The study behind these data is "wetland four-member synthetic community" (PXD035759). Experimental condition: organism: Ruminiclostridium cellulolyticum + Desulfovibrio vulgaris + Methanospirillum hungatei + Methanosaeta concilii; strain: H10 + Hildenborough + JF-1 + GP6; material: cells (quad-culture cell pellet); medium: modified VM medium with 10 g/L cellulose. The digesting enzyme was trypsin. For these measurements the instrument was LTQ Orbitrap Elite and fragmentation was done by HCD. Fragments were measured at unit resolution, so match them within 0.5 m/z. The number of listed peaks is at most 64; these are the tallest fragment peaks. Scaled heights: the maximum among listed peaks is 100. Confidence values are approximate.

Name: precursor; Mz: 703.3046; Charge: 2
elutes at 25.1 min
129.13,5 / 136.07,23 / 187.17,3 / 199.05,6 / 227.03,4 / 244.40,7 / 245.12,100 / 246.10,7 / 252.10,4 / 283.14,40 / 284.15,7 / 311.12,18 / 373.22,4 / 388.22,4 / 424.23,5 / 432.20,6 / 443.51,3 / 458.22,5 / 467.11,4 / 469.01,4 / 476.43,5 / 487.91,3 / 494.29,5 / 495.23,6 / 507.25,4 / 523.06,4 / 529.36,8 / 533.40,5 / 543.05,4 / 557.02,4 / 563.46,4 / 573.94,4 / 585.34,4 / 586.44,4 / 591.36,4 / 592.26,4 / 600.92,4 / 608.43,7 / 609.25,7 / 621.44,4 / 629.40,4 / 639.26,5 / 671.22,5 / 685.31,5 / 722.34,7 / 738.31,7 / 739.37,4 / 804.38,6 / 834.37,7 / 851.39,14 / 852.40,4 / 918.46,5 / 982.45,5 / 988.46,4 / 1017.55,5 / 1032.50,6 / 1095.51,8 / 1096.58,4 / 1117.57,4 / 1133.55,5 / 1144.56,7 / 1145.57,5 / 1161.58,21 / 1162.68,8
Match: FYLENHNNEPE, confident, 99%
Modified residues: none; Explained intensity: 55%; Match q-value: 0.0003; Observed mass: 1404.595 Da; Order taken from the database: F1-Y2, E4-H6, P10-E11
Fragment annotation:
y(2)	245.12
y(8)	982.45
y(9)	1095.51
b(2)	311.12
b(3)	424.23
b(6)	804.38
b(7)	918.46
b(8)	1032.50
b(9)	1161.58
y(2)-H2O	227.03
y(6)-NH3	722.34
b(9)-NH3	1144.56
a(2)	283.14
a(9)	1133.55
immonium Y	136.07
y(9) iso1	1096.58
b(9)-NH3 iso1	1145.57
b(9) iso1	1162.68